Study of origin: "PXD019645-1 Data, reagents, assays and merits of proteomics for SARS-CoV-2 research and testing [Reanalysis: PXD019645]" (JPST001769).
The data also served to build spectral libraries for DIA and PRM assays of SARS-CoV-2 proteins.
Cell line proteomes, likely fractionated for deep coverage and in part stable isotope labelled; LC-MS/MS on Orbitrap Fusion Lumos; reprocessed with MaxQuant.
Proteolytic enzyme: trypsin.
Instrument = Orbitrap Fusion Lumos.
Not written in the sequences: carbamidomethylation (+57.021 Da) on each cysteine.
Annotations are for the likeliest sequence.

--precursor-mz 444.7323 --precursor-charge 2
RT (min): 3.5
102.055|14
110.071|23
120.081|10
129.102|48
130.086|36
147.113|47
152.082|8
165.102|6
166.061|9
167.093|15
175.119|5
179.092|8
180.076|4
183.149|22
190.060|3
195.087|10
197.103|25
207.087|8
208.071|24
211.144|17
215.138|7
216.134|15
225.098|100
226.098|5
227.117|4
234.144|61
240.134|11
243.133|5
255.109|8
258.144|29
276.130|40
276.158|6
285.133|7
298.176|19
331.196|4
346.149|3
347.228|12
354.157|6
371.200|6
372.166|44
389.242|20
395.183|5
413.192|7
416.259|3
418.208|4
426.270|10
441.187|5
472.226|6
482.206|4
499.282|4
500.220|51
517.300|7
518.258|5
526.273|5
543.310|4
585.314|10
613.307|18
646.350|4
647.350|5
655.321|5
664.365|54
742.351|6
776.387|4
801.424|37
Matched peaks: imm(E) = 102.055; imm(H) = 110.071; imm(F) = 120.081; y1-18 = 129.102; y1-17 = 130.086; y1 = 147.113; y2-18 = 258.144; b2 = 276.130; y2 = 276.158; internal-FHS-18 = 354.157; internal-FHS = 372.166; y3 = 389.242; b3-18 = 395.183; b3 = 413.192; a4 = 472.226; b4-18 = 482.206; b4 = 500.220; a5 = 585.314; b5 = 613.307; b6 = 742.351
Possible peptides:
* QFHSLEK | 0.60
* something else | 0.40
Precursor neutral mass: 887.450 Da